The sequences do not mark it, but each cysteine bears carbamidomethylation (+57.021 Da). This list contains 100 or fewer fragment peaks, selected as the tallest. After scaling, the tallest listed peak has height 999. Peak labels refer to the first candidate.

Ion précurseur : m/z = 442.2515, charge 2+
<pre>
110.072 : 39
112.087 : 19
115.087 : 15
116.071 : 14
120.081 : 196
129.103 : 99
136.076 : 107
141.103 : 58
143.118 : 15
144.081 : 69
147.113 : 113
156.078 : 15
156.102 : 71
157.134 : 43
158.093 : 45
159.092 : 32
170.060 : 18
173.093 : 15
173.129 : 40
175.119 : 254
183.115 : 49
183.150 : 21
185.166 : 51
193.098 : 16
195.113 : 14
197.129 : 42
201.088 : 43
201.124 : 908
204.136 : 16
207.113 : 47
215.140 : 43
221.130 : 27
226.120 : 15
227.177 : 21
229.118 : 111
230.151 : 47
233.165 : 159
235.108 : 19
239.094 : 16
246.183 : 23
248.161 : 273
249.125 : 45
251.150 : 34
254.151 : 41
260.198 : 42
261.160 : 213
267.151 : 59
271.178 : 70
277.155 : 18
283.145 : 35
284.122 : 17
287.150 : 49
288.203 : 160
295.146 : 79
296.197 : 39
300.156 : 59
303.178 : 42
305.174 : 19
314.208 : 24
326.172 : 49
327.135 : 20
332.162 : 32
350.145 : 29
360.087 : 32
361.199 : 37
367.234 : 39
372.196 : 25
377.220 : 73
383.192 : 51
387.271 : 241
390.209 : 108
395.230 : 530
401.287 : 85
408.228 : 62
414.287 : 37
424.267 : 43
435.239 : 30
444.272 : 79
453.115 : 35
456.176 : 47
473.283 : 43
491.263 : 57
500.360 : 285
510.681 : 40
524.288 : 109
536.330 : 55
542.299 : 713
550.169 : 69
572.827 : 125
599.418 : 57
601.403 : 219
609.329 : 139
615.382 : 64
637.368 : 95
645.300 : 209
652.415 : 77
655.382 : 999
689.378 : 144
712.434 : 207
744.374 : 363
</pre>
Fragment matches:
* 120.081 = imm. F
* 129.103 = y1-H2O
* 147.113 = y1
* 201.124 = a2
* 221.130 = internal FT-CO
* 227.177 = internal II
* 229.118 = b2
* 230.151 = y2-H2O
* 233.165 = internal IF-CO
* 248.161 = y2
* 249.125 = internal FT
* 261.160 = internal IF
* 267.151 = internal FF-CO
* 295.146 = internal FF
* 314.208 = a3
* 377.220 = y3-H2O
* 395.230 = y3
* 408.228 = internal IFF
* 524.288 = y4-H2O
* 542.299 = y4
* 637.368 = y5-H2O
* 655.382 = y5
Leading candidate: DIIFFTK
Match probability: 98%
PTMs: none
Theoretical neutral mass: 882.4851 Da
Error: +3.8 ppm
Explained intensity: 49%
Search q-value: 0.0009
Species: Toxoplasma gondii
Precursor neutral mass: 882.488 Da
Residues the ladder does not order: D1-I2

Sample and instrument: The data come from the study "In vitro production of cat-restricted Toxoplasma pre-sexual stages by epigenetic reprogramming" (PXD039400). Organisms in this study: Homo sapiens and Toxoplasma gondii RH. Sample conditions: strain: RH AP2XII-1 mAID / AP2XI-2 mAID; material: infected human foreskin fibroblast cells; genotype: AP2XII-1 and AP2XI-2 conditional double knockdown (auxin-inducible degron); treatment: indole-3-acetic acid (AP2 depletion); time: 48 h; medium: DMEM with 10% fetal bovine serum. For digestion, trypsin was used. Data were collected on Q Exactive HF.